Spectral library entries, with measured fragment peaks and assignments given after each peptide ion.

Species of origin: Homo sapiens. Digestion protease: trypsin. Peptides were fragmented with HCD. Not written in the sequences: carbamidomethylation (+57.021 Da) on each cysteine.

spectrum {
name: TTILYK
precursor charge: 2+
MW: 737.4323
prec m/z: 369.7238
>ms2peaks
	(112.071, 14)
	(112.076, 192)
	(113.072, 15)
	(129.103, 427) <y1-H2O>
	(129.112, 28)
	(130.087, 999) <y1-NH3>
	(134.994, 16)
	(136.076, 252) <immonium Y>
	(138.459, 16)
	(139.087, 20)
	(141.066, 36)
	(144.662, 15)
	(147.113, 501) <y1>
	(149.045, 99)
	(157.097, 376)
	(157.108, 26)
	(159.077, 36)
	(167.056, 22)
	(169.134, 45)
	(174.678, 15)
	(175.108, 467) <a2>
	(175.120, 41)
	(179.068, 18)
	(182.814, 15)
	(185.092, 151) <b2-H2O>
	(187.145, 180) <internal-TI-CO>
	(197.129, 46) <internal-TI-H2O>
	(199.181, 133) <internal-IL-CO>
	(203.103, 284) <b2>
	(215.139, 123) <internal-TI>
	(226.155, 191)
	(227.176, 195) <internal-IL>
	(227.545, 19)
	(240.009, 19)
	(247.145, 40)
	(249.160, 164) <internal-LY-CO>
	(254.150, 55)
	(268.978, 43)
	(277.156, 35) <internal-LY>
	(279.064, 24)
	(281.050, 31)
	(281.135, 21)
	(281.684, 38)
	(285.010, 350)
	(292.166, 200) <y2-H2O>
	(298.176, 104) <b3-H2O>
	(299.063, 54)
	(310.176, 998) <y2>
	(327.078, 169)
	(328.223, 102) <internal-TIL>
	(338.208, 34)
	(338.705, 240)
	(339.243, 38)
	(355.072, 245)
	(367.232, 33)
	(390.241, 29) <internal-ILY>
	(423.261, 569) <y3>
	(536.346, 728) <y4>
	(549.931, 37)
	(637.392, 234) <y5>
	(647.378, 37)
}
Probability: 0.95

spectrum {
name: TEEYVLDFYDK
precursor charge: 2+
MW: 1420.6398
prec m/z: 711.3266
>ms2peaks
	(101.071, 28)
	(102.055, 61) <immonium E>
	(102.405, 28)
	(106.672, 27)
	(107.716, 27)
	(108.807, 32)
	(110.072, 66)
	(118.032, 38)
	(120.080, 210) <immonium F>
	(129.102, 155) <y1-H2O>
	(130.087, 32) <y1-NH3>
	(136.076, 207) <immonium Y>
	(140.071, 66)
	(141.066, 38)
	(141.932, 29)
	(147.114, 118) <y1>
	(159.092, 48)
	(161.624, 28)
	(168.066, 59)
	(169.133, 28)
	(170.046, 35)
	(171.149, 55)
	(183.397, 27)
	(185.093, 53)
	(185.165, 38)
	(197.130, 36)
	(200.139, 40)
	(203.103, 494) <a2>
	(211.145, 33)
	(212.103, 44)
	(213.088, 35) <b2-H2O>
	(231.098, 452) <b2>
	(262.142, 51) <y2>
	(263.138, 28) <internal-YV>
	(265.120, 28) <internal-EY-CO>
	(292.227, 118)
	(293.114, 31) <internal-EY>
	(328.185, 38) <internal-VLD>
	(334.250, 36)
	(349.067, 34)
	(360.139, 214) <b3>
	(366.226, 176)
	(367.079, 119)
	(367.184, 100)
	(367.224, 40)
	(368.242, 162)
	(378.274, 319)
	(380.292, 243)
	(396.286, 999)
	(425.202, 65) <y3>
	(468.257, 33)
	(570.346, 33)
	(572.270, 175) <y4>
	(607.101, 31)
	(667.351, 38)
	(687.295, 168) <y5>
	(692.437, 45)
	(738.366, 35)
	(800.383, 292) <y6>
	(899.450, 245) <y7>
	(1062.501, 188) <y8>
	(1092.260, 33)
	(1173.544, 32) <y9-H2O>
	(1191.557, 254) <y9>
}
Probability: 0.99

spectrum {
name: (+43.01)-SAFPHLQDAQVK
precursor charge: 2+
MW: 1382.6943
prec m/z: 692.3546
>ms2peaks
	(101.072, 85) <immonium Q>
	(104.053, 32)
	(110.072, 123) <immonium H>
	(120.081, 497) <immonium F>
	(129.103, 276) <y1-H2O>
	(130.086, 133) <y1-NH3>
	(136.076, 75)
	(143.118, 36)
	(147.113, 238) <y1>
	(155.082, 38)
	(159.077, 45)
	(166.062, 55)
	(169.097, 35)
	(171.150, 40)
	(173.129, 40)
	(175.119, 95)
	(184.072, 322) <b2-H2O>
	(185.165, 51)
	(186.124, 42)
	(197.128, 63)
	(200.103, 39)
	(202.082, 168) <b2>
	(207.125, 66)
	(214.119, 799)
	(214.156, 40)
	(235.119, 209)
	(242.151, 38)
	(246.182, 132) <y2>
	(251.150, 38)
	(268.167, 38)
	(285.192, 34)
	(313.187, 526)
	(316.166, 46) <internal-AFP>
	(321.157, 40) <a3>
	(327.205, 52)
	(349.152, 49) <b3>
	(354.168, 32)
	(414.273, 46)
	(445.278, 73) <y4>
	(446.210, 57)
	(469.757, 209) <y8 2+>
	(479.261, 124)
	(518.283, 301) <y9 2+>
	(560.302, 50) <y5>
	(583.265, 41) <b5>
	(591.290, 81) <internal-PHLQD>
	(662.325, 59) <internal-PHLQDA>
	(670.849, 48)
	(671.343, 44) <y6-NH3>
	(688.362, 87) <y6>
	(769.501, 51)
	(790.385, 99)
	(801.448, 186) <y7>
	(803.439, 44)
	(860.457, 68)
	(889.448, 82)
	(938.507, 84) <y8>
	(939.483, 67)
	(957.512, 999)
	(1010.475, 45) <b9>
	(1035.560, 311) <y9>
	(1070.601, 100)
	(1095.519, 37)
	(1138.530, 55) <b10>
}
Probability: 0.99

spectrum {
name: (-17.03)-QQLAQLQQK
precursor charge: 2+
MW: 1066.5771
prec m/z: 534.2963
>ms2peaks
	(74.061, 35)
	(84.045, 186) <a1>
	(84.081, 135) <immonium K-NH3>
	(86.097, 999) <immonium L/I>
	(101.071, 106) <immonium Q>
	(102.055, 35)
	(104.053, 38)
	(110.071, 82)
	(120.081, 169)
	(129.066, 181)
	(129.102, 220) <y1-H2O>
	(130.086, 135) <y1-NH3>
	(136.076, 243)
	(147.113, 130) <y1>
	(157.133, 76) <internal-LA-CO>
	(159.091, 35)
	(175.119, 76)
	(183.148, 30)
	(185.128, 105) <internal-LA>
	(195.076, 33)
	(199.180, 62)
	(200.102, 74) <internal-AQ>
	(212.103, 124) <a2>
	(215.138, 31)
	(230.112, 68)
	(231.112, 34)
	(240.098, 606) <b2>
	(240.134, 65)
	(242.149, 64) <internal-QL>
	(251.067, 79)
	(257.160, 94) <y2-H2O>
	(258.143, 151) <y2-NH3>
	(275.171, 127) <y2>
	(313.184, 102) <internal-QLA>
	(325.187, 214) <a3>
	(336.154, 33) <b3-NH3>
	(353.182, 777) <b3>
	(368.191, 63)
	(369.175, 38)
	(370.205, 61)
	(385.218, 139) <y3-H2O>
	(386.202, 134) <y3-NH3>
	(403.231, 118) <y3>
	(424.220, 237) <b4>
	(441.242, 30)
	(456.316, 34)
	(469.244, 32)
	(516.316, 454) <y4>
	(517.310, 90)
	(552.274, 30) <b5>
	(576.307, 81)
	(626.354, 69)
	(627.349, 222) <y5-NH3>
	(635.841, 36)
	(644.370, 298) <y5>
	(645.381, 108)
	(652.349, 67)
	(666.448, 87)
	(677.331, 41)
	(698.373, 94)
	(704.368, 70)
	(715.410, 406) <y6>
	(809.436, 64)
	(828.480, 69)
}
Probability: 0.99